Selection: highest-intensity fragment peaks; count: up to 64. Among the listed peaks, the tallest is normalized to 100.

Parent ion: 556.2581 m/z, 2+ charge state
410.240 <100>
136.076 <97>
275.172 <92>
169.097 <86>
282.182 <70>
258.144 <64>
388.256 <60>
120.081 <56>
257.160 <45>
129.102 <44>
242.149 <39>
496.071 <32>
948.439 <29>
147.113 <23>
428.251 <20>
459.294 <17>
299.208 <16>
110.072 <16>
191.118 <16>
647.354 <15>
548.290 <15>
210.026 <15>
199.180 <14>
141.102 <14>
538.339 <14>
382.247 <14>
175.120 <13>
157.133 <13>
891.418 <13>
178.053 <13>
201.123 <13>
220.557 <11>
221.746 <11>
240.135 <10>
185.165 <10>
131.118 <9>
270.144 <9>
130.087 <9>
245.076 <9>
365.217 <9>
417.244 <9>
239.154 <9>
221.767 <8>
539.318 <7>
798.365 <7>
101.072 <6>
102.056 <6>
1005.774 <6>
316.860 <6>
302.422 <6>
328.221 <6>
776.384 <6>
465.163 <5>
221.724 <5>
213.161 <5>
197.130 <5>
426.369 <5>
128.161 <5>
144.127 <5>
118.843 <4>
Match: YGDEVMLER - secure, 99%
Calculated mass: 1110.5016 Da
Mass error: +0.1 ppm
Share of listed intensity explained: 16%
Bonds covered: 7 of 8
Measured neutral mass: 1110.502 Da
Order not fixed by the main ion series: L7-E8
Matched peaks: 102.056 (imm. E), 136.076 (imm. Y), 175.120 (y1), 417.244 (y3), 465.163 (b4), 548.290 (y4), 647.354 (y5), 776.384 (y6), 891.418 (y7), 948.439 (y8)

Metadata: Peptides were generated by digestion with trypsin. What were the spectra measured on? Orbitrap Fusion. The peak lists were processed by MaxQuant, which moves fragments of known charge to their 1+ m/z.